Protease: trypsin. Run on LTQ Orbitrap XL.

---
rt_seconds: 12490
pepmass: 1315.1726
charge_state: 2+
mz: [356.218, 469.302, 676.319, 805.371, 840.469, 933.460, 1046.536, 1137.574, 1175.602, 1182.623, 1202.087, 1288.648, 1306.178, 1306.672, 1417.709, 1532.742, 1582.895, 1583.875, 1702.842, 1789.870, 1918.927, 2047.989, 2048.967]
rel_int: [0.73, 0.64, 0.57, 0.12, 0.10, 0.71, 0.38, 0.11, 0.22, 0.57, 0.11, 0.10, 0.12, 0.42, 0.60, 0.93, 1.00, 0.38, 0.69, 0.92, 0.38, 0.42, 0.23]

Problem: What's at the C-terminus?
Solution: It is arginine (R).

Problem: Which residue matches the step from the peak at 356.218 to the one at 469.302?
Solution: The observed gap, 113.084, agrees with the residue mass of leucine or isoleucine (L/I), 113.084.

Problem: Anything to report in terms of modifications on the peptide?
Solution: None to report.

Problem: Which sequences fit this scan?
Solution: LIELLEESGIDELEIKEGEESVR
Confidence: 99%

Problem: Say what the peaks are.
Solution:
| m/z | ion |
|---|---|
| 676.32 | y6 |
| 805.37 | y7 +E |
| 933.46 | y8 +K |
| 1046.54 | y9 +I |
| 1175.60 | y10 +E |
| 1417.71 | y12 +EL |
| 1532.74 | y13 +D |
| 1702.84 | y15 +GI |
| 1789.87 | y16 +S |
| 1918.93 | y17 +E |
| 2047.99 | y18 +E |
| 1137.57 | y20^2+ +LL |
| 1202.09 | y21^2+ +E |
| 356.22 | b3 +LIE |
| 469.30 | b4 +L |
| 840.47 | b7 +LEE |
| 1306.18 | precursor-H2O^2+ |
| 1306.67 | precursor-NH3^2+ |

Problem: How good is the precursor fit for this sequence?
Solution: The calculated m/z comes out at 1315.1764, for an error of -2.9 ppm.